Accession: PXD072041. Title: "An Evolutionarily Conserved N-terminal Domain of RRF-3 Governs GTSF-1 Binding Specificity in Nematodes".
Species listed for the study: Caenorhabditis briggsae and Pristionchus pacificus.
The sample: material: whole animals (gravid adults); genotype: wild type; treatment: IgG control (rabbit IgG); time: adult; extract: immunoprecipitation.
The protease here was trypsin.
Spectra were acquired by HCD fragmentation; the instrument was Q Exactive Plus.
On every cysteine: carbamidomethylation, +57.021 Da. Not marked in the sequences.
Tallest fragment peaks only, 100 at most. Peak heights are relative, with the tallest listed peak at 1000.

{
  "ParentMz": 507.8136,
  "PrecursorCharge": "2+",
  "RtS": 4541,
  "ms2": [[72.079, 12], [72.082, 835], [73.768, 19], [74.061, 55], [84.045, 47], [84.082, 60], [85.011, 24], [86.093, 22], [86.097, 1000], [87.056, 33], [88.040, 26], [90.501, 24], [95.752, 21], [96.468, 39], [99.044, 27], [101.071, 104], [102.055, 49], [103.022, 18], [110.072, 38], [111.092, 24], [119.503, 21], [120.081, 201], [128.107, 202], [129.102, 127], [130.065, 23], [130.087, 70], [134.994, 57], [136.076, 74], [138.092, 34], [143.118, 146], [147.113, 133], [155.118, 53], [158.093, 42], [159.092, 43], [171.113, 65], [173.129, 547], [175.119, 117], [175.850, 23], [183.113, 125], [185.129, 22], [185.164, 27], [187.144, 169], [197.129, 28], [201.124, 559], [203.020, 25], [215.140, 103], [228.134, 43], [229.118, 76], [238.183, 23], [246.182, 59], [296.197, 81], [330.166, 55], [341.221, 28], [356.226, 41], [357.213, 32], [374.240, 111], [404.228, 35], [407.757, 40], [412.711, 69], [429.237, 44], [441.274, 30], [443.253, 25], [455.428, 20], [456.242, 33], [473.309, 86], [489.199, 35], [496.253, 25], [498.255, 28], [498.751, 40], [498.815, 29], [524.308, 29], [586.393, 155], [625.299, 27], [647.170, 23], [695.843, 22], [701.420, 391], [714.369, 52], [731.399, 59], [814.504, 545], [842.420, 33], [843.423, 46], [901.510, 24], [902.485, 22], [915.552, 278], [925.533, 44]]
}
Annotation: 147.11 y1 | 246.18 y2 | 374.24 y3 | 473.31 y4 | 586.39 y5 | 701.42 y6 | 814.50 y7 | 407.76 y7^2 | 915.55 y8 | 201.12 b2 | 429.24 b4 | 129.10 y1-H2O | 130.09 y1-NH3 | 357.21 y3-NH3 | 183.11 b2-H2O | 296.20 b3-H2O | 524.31 b5-H2O | 173.13 a2 | 187.14 internal-TL-CO | 197.13 internal-TL-H2O | 215.14 internal-TL | 228.13 internal-VQ | 229.12 internal-LD | 330.17 internal-TLD | 341.22 internal-LVQ | 441.27 internal-LDLV | 443.25 internal-TLDL | 72.08 Imm-V | 74.06 Imm-T | 84.05 Imm-Q-NH3 | 84.08 Imm-K-NH3 | 86.10 Imm-L/I | 88.04 Imm-D | 101.07 Imm-Q
Peptide candidates:
  VTLDLVQVK: 0.99
PTMs: none
Molecular formula: C46H83N11O14
Error: +0.5 ppm
Intensity explained: 73%
Backbone bonds with an ion: 8 of 8
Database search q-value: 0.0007
Measured neutral mass: 1013.613 Da